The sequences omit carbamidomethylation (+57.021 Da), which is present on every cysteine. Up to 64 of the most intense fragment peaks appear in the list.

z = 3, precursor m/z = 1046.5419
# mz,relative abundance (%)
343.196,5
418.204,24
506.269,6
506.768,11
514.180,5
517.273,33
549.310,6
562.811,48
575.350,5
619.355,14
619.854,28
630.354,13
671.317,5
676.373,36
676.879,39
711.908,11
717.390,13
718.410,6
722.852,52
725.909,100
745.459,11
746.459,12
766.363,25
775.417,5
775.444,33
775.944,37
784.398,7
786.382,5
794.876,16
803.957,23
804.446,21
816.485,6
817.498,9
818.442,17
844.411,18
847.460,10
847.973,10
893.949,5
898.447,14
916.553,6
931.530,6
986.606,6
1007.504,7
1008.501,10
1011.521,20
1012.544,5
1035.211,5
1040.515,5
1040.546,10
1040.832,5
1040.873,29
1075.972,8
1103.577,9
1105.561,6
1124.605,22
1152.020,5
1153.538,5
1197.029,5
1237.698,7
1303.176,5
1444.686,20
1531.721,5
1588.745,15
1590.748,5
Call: HYIEQINLILNVVGSPDEGDLTSIVNER
Confidence: 99%
PTMs: none
Molecular formula: C137H221N37O47
Explained intensity: 77%
Precursor neutral mass: 3136.604 Da
Peak annotations: y3 (418.204); y4 (517.273); y5 (630.354); y6 (717.390); y7 (818.442); y8 (931.530); y10 (1103.577); y13 (1444.686); y13^2+ (722.852); y14 (1531.721); y14^2+ (766.363); y15 (1588.745); y15^2+ (794.876); y16^2+ (844.411); y17^2+ (893.949); y19^2+ (1007.504); b5 (671.317); b6 (784.398); b7 (898.447); b8 (1011.521); b8^2+ (506.269); b9 (1124.605); b9^2+ (562.811); b10 (1237.698); b10^2+ (619.355); b11^2+ (676.373); b12^2+ (725.909); b13^2+ (775.444); b14^2+ (803.957); b15^2+ (847.460); precursor-H2O^3+ (1040.546); precursor-NH3^3+ (1040.873); internal-VVGS (343.196); internal-PDEGD (514.180); b11^2+ isotope (676.879); b13^2+ isotope (775.944)

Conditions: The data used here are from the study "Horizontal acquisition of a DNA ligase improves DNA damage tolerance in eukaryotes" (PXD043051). Sampled organism(s): Adineta vaga. The sample: material: whole animal soluble protein extract. The digest was prepared with trypsin. The spectra were recorded on timsTOF Pro.